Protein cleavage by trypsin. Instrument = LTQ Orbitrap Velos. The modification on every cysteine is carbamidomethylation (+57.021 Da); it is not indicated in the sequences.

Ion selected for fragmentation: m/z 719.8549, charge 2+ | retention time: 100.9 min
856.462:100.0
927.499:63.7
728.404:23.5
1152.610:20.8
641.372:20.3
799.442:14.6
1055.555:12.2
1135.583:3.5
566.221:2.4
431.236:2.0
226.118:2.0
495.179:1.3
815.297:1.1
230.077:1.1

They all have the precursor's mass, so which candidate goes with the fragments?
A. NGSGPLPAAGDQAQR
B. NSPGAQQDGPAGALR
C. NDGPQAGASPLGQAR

It is C, NDGPQAGASPLGQAR. Tally of matched b and y ions: 0 for A, 1 for B and 9 for C.

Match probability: 0.99
Peak assignments: y9 at 856.462; y10 at 927.499; y7 at 728.404; y12 at 1152.610; y6 at 641.372; y8 at 799.442; y11 at 1055.555; y12-NH3 at 1135.583; b6-NH3 at 566.221; y4 at 431.236; int(PQ) at 226.118; b5-NH3 at 495.179; b2 at 230.077